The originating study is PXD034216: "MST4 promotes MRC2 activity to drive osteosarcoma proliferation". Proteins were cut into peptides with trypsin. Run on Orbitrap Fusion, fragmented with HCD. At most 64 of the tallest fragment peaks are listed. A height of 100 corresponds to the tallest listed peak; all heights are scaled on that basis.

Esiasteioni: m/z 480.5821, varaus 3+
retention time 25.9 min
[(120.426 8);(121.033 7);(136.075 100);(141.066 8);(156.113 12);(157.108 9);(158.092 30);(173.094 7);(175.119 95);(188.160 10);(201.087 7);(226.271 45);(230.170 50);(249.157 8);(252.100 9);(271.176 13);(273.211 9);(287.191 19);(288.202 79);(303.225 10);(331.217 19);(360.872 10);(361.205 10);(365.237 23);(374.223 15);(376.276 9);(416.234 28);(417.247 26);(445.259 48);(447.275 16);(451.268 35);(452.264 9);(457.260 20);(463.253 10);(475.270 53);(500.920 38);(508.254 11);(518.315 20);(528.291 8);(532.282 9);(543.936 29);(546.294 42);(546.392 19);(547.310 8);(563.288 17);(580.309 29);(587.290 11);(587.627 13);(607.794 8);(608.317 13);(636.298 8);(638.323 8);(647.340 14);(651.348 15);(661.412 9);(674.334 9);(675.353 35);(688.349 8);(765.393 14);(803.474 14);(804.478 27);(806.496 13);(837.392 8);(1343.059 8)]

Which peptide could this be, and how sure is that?
[TMT6plex]-GSTAENAEYLR
Estimated confidence: very strong
Also possible: none found

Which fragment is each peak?
136.075: immonium Y
157.108: y1-H2O
158.092: y1-NH3
173.094: int(TA)
175.119: y1
201.087: int(AE)
230.170: intact tag
271.176: y2-NH3
287.191: b1
288.202: y2
374.223: b2
447.275: a3
451.268: y3
457.260: b3-H2O
475.270: b3
528.291: b4-H2O
563.288: y4-NH3
580.309: y4
651.348: y5
675.353: b5
765.393: y6

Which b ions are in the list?
b1, b2, b3 and b5.

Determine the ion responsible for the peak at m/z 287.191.
Peak m/z 287.191 -> b1: the first residue (G), charge 1+.